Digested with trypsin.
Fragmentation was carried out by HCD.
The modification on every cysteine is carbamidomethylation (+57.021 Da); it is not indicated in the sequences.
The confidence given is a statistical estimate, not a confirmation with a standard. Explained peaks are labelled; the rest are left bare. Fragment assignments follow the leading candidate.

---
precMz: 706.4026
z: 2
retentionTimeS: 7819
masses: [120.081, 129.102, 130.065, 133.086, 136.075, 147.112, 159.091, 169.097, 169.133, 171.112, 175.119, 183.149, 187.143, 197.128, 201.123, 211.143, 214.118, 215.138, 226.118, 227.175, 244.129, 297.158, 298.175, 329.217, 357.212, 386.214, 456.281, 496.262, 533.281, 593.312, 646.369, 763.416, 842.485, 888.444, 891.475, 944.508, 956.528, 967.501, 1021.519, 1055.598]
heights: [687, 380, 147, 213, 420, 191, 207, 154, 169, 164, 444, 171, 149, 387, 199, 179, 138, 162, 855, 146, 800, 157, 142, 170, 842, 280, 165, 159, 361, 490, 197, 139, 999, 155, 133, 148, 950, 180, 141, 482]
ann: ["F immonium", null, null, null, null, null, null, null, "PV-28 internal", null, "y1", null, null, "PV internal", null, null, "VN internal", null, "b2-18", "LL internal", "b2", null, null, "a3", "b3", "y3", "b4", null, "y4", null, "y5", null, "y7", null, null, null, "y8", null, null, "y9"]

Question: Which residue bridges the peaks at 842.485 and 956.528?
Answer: Gap 114.043: asparagine (N), residue mass 114.043.

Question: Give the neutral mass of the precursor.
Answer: 1410.791 Da. Working: subtract the proton mass 1.00728 from the m/z, then multiply by 2.

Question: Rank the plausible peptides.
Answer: (carb)-SLLVNPVLFPNR
P(correct): 99%
Close rivals: none close

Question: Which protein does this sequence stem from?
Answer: Transmembrane protein 70, mitochondrial (TMEM70, Q9BUB7), residues 218 to 229.

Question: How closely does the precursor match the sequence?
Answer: The m/z should be 706.4064 in theory, so the error is -5.4 ppm.

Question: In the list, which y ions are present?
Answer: y1, y3, y4, y5, y7, y8 and y9.

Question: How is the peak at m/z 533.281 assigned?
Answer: Identity of m/z 533.281: y4 - the last 4 residues (FPNR), charge 1+.